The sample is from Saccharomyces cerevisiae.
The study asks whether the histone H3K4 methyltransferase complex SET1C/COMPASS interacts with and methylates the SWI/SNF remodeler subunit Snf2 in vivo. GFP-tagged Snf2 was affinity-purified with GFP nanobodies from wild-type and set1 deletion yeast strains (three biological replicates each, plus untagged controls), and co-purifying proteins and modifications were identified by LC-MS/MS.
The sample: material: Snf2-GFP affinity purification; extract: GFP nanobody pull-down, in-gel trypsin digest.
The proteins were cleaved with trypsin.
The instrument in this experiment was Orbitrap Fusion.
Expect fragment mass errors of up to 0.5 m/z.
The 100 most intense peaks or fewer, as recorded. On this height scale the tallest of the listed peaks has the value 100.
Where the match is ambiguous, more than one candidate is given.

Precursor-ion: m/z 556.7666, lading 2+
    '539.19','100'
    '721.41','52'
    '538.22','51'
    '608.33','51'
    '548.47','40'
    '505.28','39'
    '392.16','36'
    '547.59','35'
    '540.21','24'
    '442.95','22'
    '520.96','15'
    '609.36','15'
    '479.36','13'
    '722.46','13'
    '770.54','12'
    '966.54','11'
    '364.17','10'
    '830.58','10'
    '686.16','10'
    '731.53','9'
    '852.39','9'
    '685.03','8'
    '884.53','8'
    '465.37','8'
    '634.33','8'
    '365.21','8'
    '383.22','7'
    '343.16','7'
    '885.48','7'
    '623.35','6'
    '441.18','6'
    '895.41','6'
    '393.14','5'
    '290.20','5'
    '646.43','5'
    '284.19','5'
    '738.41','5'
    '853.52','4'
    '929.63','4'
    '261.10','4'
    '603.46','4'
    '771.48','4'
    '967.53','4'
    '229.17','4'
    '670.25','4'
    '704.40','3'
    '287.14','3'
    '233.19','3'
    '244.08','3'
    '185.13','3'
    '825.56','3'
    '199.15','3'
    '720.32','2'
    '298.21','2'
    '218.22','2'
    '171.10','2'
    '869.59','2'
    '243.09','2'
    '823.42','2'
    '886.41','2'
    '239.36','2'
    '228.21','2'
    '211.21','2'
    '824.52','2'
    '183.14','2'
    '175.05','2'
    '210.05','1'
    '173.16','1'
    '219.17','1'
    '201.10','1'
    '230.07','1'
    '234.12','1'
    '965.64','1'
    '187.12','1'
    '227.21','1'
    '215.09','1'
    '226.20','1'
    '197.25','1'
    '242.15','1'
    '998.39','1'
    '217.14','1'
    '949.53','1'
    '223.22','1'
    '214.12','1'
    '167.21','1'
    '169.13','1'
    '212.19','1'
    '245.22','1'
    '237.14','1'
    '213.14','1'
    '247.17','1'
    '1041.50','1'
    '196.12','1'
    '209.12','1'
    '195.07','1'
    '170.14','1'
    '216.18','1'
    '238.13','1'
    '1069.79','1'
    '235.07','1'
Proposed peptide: (fo)-EAYIENFAK
Estimated confidence: good
Molecular formula: C51H73N11O17 | Theoretical neutral mass: 1111.5186 Da | Precursor mass error: +0.1 ppm | Matched intensity: 43% | Protein: SWI/SNF global transcription activator complex subunit SWP82 (SWP82, P43554) | Observed mass: 1111.519 Da | Order not shown by the fragments: E1-A2, N6-F7
Marked peaks: y2 at 218.22 | y4 at 479.36 | y5 at 608.33 | y6 at 721.41 | y7 at 884.53 | y7(2+) at 442.95 | b2 at 229.17 | b3 at 392.16 | b4 at 505.28 | b5 at 634.33 | b7 at 895.41 | b8 at 966.54 | y6-17 at 704.40 | a3 at 364.17 | a6 at 720.32 | p-18(2+) at 547.59 | b3+i at 393.14 | y5+i at 609.36 | y6+i at 722.46 | b8+i at 967.53